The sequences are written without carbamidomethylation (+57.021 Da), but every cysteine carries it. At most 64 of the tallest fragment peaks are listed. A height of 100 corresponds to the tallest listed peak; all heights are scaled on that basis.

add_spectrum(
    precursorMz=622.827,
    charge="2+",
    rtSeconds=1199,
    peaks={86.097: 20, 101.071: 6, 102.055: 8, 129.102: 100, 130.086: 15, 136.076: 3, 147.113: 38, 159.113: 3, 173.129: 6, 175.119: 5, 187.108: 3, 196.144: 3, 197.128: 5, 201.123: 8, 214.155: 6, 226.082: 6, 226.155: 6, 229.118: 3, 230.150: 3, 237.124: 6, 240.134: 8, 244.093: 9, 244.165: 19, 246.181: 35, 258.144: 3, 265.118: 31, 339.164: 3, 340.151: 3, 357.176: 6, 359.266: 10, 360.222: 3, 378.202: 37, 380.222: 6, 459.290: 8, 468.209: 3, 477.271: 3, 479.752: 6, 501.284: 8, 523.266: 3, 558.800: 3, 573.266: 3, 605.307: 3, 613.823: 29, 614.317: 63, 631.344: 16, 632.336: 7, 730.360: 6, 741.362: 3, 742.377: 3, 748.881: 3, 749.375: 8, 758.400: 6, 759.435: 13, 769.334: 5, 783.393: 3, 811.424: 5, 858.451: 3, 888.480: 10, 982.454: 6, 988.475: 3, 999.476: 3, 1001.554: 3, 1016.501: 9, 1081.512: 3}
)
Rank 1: QDLEKGDVNVK - firm
Elemental formula: C52H89N15O20
From protein: Coatomer subunit beta (100114081, A0A7M7GBU4)
Residues: 29-39
Species: Nasonia vitripennis
Observed mass: 1243.639 Da
Residues whose order the peaks leave open: G6-D7
Interpreted peaks:
* 86.097 = L/I immonium
* 101.071 = a1
* 102.055 = E immonium
* 129.102 = y1-H2O
* 130.086 = y1-NH3
* 147.113 = y1
* 201.123 = int(DL-CO)
* 226.082 = b2-H2O
* 229.118 = int(DL)
* 230.150 = int(EK-CO)
* 240.134 = int(EK-H2O)
* 244.093 = b2
* 246.181 = y2
* 258.144 = int(EK)
* 339.164 = b3-H2O
* 340.151 = b3-NH3
* 357.176 = b3
* 360.222 = y3
* 380.222 = y7²⁺
* 459.290 = y4
* 468.209 = b4-H2O
* 501.284 = y9²⁺
* 558.800 = y10²⁺
* 613.823 = prec-H2O²⁺
* 614.317 = b5
* 631.344 = y6
* 759.435 = y7
* 769.334 = b7-NH3
* 888.480 = y8
* 982.454 = b9-NH3
* 999.476 = b9
* 1001.554 = y9
* 1081.512 = b10-NH3

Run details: Taxonomy: Nasonia vitripennis. The protein sample was treated with trypsin for digestion. Mass spectrometer used: Q Exactive HF.